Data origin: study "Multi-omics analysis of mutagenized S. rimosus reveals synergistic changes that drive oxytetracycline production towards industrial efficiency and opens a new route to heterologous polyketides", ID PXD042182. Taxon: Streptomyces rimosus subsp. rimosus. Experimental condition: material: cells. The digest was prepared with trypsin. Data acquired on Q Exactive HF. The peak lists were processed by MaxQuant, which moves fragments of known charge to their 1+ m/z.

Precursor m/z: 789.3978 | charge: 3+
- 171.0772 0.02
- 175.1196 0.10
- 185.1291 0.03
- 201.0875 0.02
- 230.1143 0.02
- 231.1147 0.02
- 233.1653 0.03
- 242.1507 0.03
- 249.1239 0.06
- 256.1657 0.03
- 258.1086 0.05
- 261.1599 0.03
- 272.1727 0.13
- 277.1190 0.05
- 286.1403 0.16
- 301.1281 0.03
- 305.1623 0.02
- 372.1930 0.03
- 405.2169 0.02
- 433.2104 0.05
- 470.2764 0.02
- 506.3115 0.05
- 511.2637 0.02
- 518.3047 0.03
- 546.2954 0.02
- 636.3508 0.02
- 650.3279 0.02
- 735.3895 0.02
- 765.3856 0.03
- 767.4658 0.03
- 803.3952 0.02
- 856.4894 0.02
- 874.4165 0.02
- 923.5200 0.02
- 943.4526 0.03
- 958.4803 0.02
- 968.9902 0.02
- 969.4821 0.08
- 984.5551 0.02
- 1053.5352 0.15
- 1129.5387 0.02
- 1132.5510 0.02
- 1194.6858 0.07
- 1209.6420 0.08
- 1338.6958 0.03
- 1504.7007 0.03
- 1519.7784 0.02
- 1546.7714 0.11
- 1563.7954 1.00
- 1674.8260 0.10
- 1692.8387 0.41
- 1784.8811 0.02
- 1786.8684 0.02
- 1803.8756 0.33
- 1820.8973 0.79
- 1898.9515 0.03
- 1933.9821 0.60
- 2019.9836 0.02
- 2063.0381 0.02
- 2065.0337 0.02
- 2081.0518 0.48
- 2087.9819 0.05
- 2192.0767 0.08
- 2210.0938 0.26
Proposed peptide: GVEFLQEPQERPYGTEAIFR - firm
PTMs: none; Precursor mass error: +0.6 ppm; Bonds covered: 11 of 19; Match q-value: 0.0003; Protein: Glyoxalase-like domain protein (SRIMR7_17080, A0ABY3Z1N5); Location: 105-124; Organism: Streptomyces rimosus; Measured neutral mass: 2365.172 Da; Residues whose order the peaks leave open: G1-V2, P8-Q9, P12-E16, A17-F19
Marked peaks:
175.1196 → y1
506.3115 → y4
1053.5352 → y9
1209.6420 → y10
1338.6958 → y11
1563.7954 → y13
1692.8387 → y14
1820.8973 → y15
1933.9821 → y16
2081.0518 → y17
2210.0938 → y18
286.1403 → b3
433.2104 → b4
546.2954 → b5
803.3952 → b7
2192.0767 → b19
305.1623 → y2-NH3
1546.7714 → y13-NH3
1674.8260 → y14-H2O
1803.8756 → y15-NH3
2063.0381 → y17-H2O
405.2169 → a4
185.1291 → int AI
201.0875 → int EA
230.1143 → int QE-CO
233.1653 → int FL-CO
242.1507 → int LQ
249.1239 → int EF-CO
258.1086 → int QE
261.1599 → int FL
277.1190 → int EF
511.2637 → int PQER